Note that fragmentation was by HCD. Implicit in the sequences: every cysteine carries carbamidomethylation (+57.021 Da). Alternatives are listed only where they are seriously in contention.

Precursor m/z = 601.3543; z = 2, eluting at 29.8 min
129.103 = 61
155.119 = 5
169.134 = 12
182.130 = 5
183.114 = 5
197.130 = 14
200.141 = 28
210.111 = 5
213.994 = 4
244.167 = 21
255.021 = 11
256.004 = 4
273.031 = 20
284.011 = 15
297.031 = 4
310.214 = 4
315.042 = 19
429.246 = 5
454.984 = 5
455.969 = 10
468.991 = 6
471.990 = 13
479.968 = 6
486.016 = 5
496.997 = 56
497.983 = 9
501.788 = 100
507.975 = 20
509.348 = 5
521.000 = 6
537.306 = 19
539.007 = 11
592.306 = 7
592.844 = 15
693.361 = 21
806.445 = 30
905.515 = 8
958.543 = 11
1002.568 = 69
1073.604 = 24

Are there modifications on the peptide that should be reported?
None to report.

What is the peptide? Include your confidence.
KAPVLTYGQPK
Confidence in the match: firm, 99%

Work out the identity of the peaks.
129.103 y1-H2O, 169.134 internal PV-CO, 182.130 b2-H2O, 183.114 b2-NH3, 197.130 internal PV, 200.141 b2, 244.167 y2, 310.214 internal PVL, 429.246 y4, 501.788 y9++, 509.348 b5, 537.306 y10++, 592.844 prec-NH3++, 693.361 y6, 806.445 y7, 905.515 y8, 958.543 b9, 1002.568 y9, 1073.604 y10

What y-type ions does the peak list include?
y2, y4, y6, y7, y8, y9 and y10.

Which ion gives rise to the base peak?
Peak at m/z 501.788, assigned y9++: the last 9 residues (PVLTYGQPK), charge 2+.